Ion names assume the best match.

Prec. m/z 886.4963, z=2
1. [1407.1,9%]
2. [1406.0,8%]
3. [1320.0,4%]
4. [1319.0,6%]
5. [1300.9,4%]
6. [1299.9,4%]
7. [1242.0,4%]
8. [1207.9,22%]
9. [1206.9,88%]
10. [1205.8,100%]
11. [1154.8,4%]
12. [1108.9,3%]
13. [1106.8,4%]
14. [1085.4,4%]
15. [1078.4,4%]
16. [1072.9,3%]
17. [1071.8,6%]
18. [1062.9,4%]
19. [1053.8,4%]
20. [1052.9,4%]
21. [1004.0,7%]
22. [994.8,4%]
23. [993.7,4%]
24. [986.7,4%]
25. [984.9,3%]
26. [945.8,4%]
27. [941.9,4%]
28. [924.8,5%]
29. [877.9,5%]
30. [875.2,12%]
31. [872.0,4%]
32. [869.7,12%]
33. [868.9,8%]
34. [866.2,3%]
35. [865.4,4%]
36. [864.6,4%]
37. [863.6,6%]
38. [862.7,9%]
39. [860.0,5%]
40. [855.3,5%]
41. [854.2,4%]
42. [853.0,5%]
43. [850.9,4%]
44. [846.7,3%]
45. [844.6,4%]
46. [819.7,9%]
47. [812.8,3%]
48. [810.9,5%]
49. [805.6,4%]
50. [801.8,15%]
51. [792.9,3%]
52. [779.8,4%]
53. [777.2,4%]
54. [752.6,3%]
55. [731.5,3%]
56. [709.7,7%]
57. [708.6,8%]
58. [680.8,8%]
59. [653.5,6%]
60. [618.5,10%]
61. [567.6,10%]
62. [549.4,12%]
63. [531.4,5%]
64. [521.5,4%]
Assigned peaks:
  531.4 y5
  549.4 b6-18
  567.6 b6
  618.5 y6
  731.5 y7
  801.8 y15^2+
  844.6 y8
  1154.8 b11
  1205.8 y11
  1206.9 y11 13C
  1242.0 b12
  1319.0 y12
  1320.0 y12 13C
  1406.0 y13
Interpretation: LGPVSIPYTLLSPASEK (prob. 0.99)
Modifications: none
Theoretical neutral mass: 1770.9768 Da
Error: +0.7 ppm
Matched intensity: 50%
Bond coverage: 8 of 16
Measured neutral mass: 1770.978 Da

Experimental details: The sample was taken from Selaginella moellendorffii. The sample: run type: fraction series; material: green tissue; extract: native protein extract, size exclusion chromatography; fraction: SEC fraction 05. The digesting enzyme was trypsin. The mass spectrometer was Orbitrap Fusion Lumos. Fragment masses are of low resolution, good to about 0.5 m/z.